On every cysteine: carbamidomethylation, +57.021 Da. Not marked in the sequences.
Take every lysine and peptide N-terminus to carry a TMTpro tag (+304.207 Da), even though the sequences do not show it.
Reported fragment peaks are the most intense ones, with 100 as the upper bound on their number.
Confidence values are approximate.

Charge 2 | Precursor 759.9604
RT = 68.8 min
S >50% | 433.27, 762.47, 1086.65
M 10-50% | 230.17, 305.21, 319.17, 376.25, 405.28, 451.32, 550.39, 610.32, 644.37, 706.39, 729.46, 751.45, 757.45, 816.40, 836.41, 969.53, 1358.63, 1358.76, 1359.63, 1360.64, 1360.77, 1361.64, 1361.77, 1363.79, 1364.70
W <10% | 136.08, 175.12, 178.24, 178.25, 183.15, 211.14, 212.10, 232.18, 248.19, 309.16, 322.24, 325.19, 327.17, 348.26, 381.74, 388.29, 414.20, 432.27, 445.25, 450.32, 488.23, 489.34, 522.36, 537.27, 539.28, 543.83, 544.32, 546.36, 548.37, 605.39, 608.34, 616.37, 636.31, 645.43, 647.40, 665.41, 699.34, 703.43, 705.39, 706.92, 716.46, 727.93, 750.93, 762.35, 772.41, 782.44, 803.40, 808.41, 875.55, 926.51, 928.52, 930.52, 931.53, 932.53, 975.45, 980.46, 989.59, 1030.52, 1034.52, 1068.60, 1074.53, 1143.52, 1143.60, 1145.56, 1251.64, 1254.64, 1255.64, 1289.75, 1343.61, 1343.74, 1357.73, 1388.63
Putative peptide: QPNLPDVK (near certain, 99%)
Calculated monoisotopic mass: 1517.9063 Da | Mass error: -0.0 ppm | Matched intensity: 48% | Bond coverage: 7 of 7 | From protein: ATPase family gene 2 protein homolog A (AFG2A, Q8NB90) | Taxon: Homo sapiens | Neutral mass: 1517.906 Da | Order not shown by the fragments: none
Fragment annotation: b1 = 433.27, y4 = 762.47, y7 = 1086.65, b4 = 757.45, y1 = 451.32, y2 = 550.39, a1 = 405.28, b3 = 644.37, cleaved tag = 305.21, b6 = 969.53, a4 = 729.46, parent-17^2 = 751.45, y5 = 875.55, b7 = 1068.60, int(PN) = 212.10, int(PNL) = 325.19, y6 = 989.59, int(LP-28) = 183.15, int(PNLPD) = 537.27, y3 = 665.41, y3-18 = 647.40, y7^2 = 543.83, int(LP) = 211.14, a3 = 616.37, y4^2 = 381.74

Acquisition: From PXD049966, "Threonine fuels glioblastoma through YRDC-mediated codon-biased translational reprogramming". The specimen is from Homo sapiens. Sample conditions: strain: GSC456; material: glioblastoma stem cells; health: glioblastoma; fraction: 04. Digest: trypsin. Spectra from Orbitrap Fusion Lumos, fragmentation method HCD.